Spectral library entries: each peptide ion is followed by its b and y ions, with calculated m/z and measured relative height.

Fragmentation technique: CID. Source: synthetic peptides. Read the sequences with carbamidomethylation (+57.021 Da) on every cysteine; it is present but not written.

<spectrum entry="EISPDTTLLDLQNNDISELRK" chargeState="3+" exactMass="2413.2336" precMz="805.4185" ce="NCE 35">
<mz_array>1086.561 1043.045 886.481 779.415 835.957 722.873 937.005 994.518 665.360 544.788 608.818 545.341</mz_array>
<intensity_array>100 93 49 42 37 35 30 14 12 7 7 2</intensity_array>
<ion>"y19++" "y18++" "y15++" "y13++" "y14++" "y12++" "y16++" "y17++" "y11++" "y9++" "y10++" "y4"</ion>
</spectrum>

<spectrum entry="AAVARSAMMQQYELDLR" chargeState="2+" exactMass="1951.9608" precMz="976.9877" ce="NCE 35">
<mz_array>1665.772 288.203 1437.661 1195.578 1484.687 808.420 889.438 516.314 758.398 1017.497 1064.537 1145.555 1308.619 1326.618 469.288 936.479 1397.655 627.357 905.951 941.469 1550.745 1778.856 403.230 645.357 556.320 654.813 742.847</mz_array>
<intensity_array>100 37 17 8 8 7 7 6 6 6 6 6 6 6 4 4 4 3 3 3 3 3 2 2 1 1 1</intensity_array>
<ion>"b15" "y2" "b13" "y9" "y12" "y6" "b9" "y4" "b8" "b10" "y8" "b11" "b12" "y10" "b5" "y7" "y11" "b7" "y15++" "y16++" "b14" "b16" "y3" "y5" "b6" "b12++" "y12++"</ion>
</spectrum>

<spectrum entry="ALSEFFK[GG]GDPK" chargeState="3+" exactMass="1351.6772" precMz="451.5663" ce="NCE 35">
<mz_array>555.267 584.785 244.166 185.128 469.243 416.214 641.327 329.680 476.748 541.269 695.340 147.113 272.160 359.193 401.203 403.214 548.271</mz_array>
<intensity_array>100 95 71 13 10 7 5 4 3 3 3 2 2 2 2 2 2</intensity_array>
<ion>"b9++" "y9++" "y2" "b2" "b7++" "y4" "y10++" "y5++" "y7++" "y8++" "b6" "y1" "b3" "y3" "b4" "y6++" "b5"</ion>
</spectrum>

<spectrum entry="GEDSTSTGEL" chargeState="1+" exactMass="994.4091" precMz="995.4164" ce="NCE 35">
<mz_array>864.322 678.258 506.246 607.293 809.352 735.279 577.210 694.325 490.178 419.214 389.130</mz_array>
<intensity_array>100 27 25 23 19 12 9 9 8 6 3</intensity_array>
<ion>"b9" "b7" "y5" "y6" "y8" "b8" "b6" "y7" "b5" "y4" "b4"</ion>
</spectrum>

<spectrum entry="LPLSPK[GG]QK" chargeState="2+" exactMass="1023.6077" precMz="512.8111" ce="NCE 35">
<mz_array>456.269 701.394 614.362 814.478 211.144 411.260 324.228 307.685 407.743 878.509 911.531 750.451</mz_array>
<intensity_array>100 31 28 22 10 8 7 5 4 3 3 1</intensity_array>
<ion>"y7++" "y5" "y4" "y6" "b2" "b4" "b3" "y4++" "y6++" "b7" "y7" "b6"</ion>
</spectrum>

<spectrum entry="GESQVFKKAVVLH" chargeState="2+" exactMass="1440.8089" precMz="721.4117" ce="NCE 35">
<mz_array>1286.747 628.380 941.593 1173.663 643.877 666.430 1074.594 794.525 269.161 538.335 648.299 692.901 904.489 368.229 975.526 1040.661 467.298 776.394 501.230 584.864 402.162 520.834 587.335 274.103 397.766 1168.720 488.267 1255.752</mz_array>
<intensity_array>100 88 63 60 43 28 28 25 23 23 22 22 18 17 17 15 11 11 9 9 6 5 5 3 3 3 2 2</intensity_array>
<ion>"b12" "y11++" "y8" "b11" "b12++" "y6" "b10" "y7" "y2" "y5" "b6" "y12++" "b8" "y3" "b9" "y9" "y4" "b7" "b5" "y10++" "b4" "y9++" "b11++" "b3" "y7++" "y10" "b9++" "y11"</ion>
</spectrum>

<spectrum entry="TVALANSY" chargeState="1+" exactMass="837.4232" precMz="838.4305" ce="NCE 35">
<mz_array>657.357 638.314 567.277 456.282 570.325 454.193 385.245 383.156 272.160 269.113</mz_array>
<intensity_array>100 75 50 44 37 22 15 10 7 4</intensity_array>
<ion>"b7" "y6" "y5" "b5" "b6" "y4" "b4" "y3" "b3" "y2"</ion>
</spectrum>

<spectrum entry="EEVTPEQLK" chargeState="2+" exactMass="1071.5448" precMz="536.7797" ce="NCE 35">
<mz_array>614.351 715.398 814.467 358.161 259.092 407.737 459.209 307.679 388.255</mz_array>
<intensity_array>100 21 6 5 3 2 2 1 1</intensity_array>
<ion>"y5" "y6" "y7" "b3" "b2" "y7++" "b4" "y5++" "y3"</ion>
</spectrum>